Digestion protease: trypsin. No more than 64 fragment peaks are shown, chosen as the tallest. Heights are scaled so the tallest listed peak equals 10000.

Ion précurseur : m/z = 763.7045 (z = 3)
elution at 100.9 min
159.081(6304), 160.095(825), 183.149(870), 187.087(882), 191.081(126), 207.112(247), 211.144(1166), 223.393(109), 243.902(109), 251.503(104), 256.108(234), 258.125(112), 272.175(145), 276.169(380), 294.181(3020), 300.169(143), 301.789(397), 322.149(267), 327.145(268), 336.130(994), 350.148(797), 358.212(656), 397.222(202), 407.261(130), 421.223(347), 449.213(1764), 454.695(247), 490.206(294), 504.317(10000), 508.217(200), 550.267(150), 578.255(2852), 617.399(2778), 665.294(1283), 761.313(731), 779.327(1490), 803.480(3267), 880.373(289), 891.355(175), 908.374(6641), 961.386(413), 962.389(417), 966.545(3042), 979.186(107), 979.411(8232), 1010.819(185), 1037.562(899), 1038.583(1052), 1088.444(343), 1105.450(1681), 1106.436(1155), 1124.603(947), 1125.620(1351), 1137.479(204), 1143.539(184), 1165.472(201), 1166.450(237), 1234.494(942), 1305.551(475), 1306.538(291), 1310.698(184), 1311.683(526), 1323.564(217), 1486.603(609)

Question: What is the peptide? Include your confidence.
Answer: [Gln->pyro-Glu]-QSHLESNEAWSAYWLPIFK
Chance of being right: 99%

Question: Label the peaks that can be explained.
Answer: 294.181 (y2+) | 407.261 (y3+) | 504.317 (y4+) | 617.399 (y5+) | 803.480 (y6+) | 966.545 (y7+) | 1037.562 (y8+) | 1124.603 (y9+) | 1310.698 (y10+) | 336.130 (b3+) | 449.213 (b4+) | 578.255 (b5+) | 665.294 (b6+) | 779.327 (b7+) | 908.374 (b8+) | 454.695 (b8++) | 979.411 (b9+) | 490.206 (b9++) | 1165.472 (b10+) | 1323.564 (b12+) | 1486.603 (b13+) | 276.169 (y2-H2O+) | 761.313 (b7-H2O+) | 891.355 (b8-NH3+) | 961.386 (b9-H2O+) | 962.389 (b9-NH3+) | 1234.494 (b11-H2O+) | 1305.551 (b12-H2O+) | 1306.538 (b12-NH3+) | 880.373 (a8+) | 183.149 (int(LP-CO)) | 211.144 (int(LP)) | 258.125 (int(AW)) | 272.175 (int(WL-CO)) | 300.169 (int(WL)) | 350.148 (int(YW)) | 358.212 (int(PIF)) | 397.222 (int(WLP)) | 508.217 (int(WSAY))